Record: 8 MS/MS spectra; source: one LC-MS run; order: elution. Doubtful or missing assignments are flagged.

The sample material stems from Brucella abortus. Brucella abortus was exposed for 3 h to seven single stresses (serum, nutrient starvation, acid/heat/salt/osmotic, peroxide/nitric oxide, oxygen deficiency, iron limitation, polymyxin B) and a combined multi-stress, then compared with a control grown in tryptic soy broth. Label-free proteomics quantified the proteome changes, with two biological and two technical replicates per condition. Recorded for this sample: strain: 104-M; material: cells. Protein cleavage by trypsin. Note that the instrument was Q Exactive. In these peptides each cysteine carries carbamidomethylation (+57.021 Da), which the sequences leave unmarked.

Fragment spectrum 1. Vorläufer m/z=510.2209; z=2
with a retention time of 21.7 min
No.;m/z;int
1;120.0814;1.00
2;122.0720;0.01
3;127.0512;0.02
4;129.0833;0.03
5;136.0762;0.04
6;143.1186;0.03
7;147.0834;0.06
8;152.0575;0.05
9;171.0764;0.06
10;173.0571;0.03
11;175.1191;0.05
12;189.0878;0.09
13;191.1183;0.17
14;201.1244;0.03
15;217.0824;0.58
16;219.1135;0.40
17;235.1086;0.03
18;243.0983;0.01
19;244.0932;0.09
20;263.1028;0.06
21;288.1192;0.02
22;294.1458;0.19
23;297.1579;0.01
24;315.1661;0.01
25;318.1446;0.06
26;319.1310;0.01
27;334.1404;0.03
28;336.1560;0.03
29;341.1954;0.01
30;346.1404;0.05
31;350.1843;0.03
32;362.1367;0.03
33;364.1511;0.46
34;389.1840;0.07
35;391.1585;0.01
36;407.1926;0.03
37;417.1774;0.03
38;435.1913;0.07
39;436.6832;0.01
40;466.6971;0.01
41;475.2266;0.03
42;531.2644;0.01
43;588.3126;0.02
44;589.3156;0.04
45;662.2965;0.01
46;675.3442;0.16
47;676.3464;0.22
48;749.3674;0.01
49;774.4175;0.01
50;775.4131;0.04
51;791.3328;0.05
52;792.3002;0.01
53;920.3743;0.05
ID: none found
Measured neutral mass: 1018.427 Da

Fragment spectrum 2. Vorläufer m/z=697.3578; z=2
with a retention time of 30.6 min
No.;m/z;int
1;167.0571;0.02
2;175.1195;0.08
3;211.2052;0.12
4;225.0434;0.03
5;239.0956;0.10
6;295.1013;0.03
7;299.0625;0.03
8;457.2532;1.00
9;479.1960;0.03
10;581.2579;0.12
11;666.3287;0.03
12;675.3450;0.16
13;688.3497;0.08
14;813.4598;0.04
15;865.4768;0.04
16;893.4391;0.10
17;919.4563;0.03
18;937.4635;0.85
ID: not identified
Measured neutral mass: 1392.701 Da

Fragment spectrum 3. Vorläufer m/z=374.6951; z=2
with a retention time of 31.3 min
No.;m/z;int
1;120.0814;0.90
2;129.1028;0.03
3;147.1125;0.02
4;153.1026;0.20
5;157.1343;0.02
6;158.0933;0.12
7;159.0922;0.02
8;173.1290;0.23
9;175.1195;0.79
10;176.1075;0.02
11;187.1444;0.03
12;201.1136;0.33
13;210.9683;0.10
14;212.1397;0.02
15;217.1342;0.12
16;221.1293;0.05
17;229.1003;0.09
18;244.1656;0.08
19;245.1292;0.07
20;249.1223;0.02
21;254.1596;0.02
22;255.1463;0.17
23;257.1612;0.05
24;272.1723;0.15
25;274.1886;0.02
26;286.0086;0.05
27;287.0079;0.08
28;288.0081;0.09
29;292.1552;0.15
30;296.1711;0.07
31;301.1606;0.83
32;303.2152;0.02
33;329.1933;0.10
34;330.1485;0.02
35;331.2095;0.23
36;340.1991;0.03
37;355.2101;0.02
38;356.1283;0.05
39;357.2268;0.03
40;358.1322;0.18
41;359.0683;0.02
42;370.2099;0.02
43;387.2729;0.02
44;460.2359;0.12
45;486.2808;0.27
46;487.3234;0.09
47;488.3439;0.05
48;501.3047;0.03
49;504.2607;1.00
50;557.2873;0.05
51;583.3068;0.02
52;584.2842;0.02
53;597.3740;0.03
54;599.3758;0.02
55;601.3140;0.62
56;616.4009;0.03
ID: no confident match
Measured neutral mass: 747.376 Da

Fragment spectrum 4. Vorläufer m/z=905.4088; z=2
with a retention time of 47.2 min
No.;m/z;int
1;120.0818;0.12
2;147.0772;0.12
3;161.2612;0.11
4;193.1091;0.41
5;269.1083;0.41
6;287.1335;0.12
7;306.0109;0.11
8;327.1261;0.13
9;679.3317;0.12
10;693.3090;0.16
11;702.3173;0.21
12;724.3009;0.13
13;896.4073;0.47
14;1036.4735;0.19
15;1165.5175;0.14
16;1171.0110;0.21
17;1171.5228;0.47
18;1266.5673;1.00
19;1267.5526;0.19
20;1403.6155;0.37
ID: no peptide assigned
Measured neutral mass: 1808.803 Da

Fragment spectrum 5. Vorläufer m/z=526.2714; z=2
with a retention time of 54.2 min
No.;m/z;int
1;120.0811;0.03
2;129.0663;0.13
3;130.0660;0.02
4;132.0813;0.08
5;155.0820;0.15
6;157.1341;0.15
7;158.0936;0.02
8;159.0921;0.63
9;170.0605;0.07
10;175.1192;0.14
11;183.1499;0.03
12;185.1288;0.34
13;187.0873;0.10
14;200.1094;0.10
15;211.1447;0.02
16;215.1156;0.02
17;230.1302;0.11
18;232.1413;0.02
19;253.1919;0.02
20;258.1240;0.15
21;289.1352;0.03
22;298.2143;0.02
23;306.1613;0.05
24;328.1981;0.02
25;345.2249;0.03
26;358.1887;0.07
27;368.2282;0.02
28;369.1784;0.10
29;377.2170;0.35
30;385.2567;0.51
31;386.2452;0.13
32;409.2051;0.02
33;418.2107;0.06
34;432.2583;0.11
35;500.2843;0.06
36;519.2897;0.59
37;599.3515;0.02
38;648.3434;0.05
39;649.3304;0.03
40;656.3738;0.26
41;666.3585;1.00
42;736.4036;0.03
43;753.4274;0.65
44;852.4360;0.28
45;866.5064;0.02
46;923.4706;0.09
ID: unidentified
Measured neutral mass: 1050.528 Da
A peptide near this m/z would explain some peaks: LALPGVDPIR (2+, m/z 525.82): y1 175.1192, b2 185.1288, b3 298.2143, y3 385.2567, y4 500.2843, y5 599.3515, y6 656.3738, y7 753.4274, y8 866.5064

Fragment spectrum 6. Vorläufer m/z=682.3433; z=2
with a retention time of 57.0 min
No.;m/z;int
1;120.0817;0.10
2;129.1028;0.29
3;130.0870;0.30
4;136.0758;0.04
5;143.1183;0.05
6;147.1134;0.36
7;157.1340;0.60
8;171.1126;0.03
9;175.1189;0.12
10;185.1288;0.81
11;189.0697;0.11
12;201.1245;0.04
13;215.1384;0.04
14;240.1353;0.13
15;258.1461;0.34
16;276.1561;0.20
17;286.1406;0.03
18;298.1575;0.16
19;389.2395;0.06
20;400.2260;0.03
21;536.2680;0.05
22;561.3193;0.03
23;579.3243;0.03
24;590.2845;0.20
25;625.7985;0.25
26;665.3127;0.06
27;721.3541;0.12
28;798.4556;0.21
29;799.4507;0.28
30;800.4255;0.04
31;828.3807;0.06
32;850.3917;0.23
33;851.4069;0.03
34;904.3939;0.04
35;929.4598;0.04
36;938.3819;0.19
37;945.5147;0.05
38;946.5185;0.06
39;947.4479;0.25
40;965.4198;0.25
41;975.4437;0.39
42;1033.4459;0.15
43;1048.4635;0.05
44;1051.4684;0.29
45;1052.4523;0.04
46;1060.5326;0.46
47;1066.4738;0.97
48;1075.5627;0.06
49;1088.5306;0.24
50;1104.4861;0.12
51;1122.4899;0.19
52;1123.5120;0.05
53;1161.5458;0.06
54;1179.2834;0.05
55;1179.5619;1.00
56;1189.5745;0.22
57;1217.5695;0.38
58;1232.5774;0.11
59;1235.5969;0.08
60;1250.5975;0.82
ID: unknown
Measured neutral mass: 1362.672 Da

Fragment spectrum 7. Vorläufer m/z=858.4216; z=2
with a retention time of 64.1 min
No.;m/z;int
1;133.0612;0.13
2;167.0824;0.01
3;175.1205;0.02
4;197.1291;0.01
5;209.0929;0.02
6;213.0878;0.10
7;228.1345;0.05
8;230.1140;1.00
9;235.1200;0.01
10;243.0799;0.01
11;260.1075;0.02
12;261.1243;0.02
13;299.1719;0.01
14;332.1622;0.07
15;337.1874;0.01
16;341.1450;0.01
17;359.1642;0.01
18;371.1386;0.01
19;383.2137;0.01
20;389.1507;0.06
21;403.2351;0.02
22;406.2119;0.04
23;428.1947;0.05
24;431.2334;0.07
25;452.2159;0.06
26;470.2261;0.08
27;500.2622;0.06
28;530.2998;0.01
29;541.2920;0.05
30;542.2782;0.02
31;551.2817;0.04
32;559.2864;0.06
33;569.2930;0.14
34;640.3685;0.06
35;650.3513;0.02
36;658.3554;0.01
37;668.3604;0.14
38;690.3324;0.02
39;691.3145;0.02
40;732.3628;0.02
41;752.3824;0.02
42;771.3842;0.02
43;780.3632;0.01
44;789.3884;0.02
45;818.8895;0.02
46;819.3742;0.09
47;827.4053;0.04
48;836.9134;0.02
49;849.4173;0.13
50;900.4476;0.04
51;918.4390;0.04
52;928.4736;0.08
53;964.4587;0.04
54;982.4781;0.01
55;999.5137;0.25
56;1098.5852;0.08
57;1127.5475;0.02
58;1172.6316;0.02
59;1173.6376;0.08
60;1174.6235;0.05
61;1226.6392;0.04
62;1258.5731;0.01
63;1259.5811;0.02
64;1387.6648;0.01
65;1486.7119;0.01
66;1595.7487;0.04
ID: unidentified
Measured neutral mass: 1714.829 Da

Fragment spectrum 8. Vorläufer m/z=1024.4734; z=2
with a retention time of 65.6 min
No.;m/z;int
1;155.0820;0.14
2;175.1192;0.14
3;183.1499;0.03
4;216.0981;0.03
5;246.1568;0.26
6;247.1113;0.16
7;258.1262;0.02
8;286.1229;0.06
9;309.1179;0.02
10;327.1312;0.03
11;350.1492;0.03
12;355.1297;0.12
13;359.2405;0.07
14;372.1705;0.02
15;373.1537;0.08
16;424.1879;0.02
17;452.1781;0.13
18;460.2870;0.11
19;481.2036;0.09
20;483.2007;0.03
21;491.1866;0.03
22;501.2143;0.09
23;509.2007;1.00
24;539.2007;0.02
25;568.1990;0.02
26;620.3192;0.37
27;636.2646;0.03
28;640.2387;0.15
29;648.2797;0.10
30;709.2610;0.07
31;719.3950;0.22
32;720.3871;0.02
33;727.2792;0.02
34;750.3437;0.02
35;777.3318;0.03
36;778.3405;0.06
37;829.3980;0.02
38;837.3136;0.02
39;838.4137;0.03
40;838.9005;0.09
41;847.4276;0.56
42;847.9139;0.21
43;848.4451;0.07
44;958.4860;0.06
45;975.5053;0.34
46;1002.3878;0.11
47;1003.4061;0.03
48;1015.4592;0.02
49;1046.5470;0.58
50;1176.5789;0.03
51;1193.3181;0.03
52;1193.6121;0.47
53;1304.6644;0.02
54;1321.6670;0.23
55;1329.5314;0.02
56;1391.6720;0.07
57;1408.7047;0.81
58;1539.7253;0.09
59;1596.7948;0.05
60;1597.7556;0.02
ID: not identified
Measured neutral mass: 2046.932 Da